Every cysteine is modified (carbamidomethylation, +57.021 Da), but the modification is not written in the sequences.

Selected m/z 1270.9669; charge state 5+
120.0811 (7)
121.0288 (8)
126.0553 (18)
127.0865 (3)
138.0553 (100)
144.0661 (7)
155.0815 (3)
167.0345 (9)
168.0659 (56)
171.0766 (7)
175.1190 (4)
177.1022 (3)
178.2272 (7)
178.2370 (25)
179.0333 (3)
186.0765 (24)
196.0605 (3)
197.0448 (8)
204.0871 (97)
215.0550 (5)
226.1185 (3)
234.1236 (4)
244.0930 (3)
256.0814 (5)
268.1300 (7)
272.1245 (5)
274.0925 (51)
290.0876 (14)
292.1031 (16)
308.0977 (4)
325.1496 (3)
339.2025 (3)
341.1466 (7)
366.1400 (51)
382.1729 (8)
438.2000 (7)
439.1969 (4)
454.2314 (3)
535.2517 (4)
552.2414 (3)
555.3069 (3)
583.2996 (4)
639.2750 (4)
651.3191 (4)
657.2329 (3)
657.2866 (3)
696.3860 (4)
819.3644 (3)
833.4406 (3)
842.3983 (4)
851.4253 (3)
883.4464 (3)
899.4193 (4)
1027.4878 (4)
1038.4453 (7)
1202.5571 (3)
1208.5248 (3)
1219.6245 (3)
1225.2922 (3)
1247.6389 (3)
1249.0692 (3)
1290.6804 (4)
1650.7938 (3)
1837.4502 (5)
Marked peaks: none
Assignment: no reliable match

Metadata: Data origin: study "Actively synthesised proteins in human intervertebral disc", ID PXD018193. organism=Homo sapiens. Sample details: material: nucleus pulposus; clinical group: adolescent idiopathic scoliosis (young, non-degenerated); treatment: ex vivo explant culture with heavy arginine and lysine in hypoxia (1% oxygen); time: 7 days; medium: arginine- and lysine-free alpha-MEM with 10% dialysed FBS, Arg6 and Lys4. The sample was digested using trypsin. Peptides were fragmented with HCD and the spectra were recorded on Orbitrap Fusion Lumos.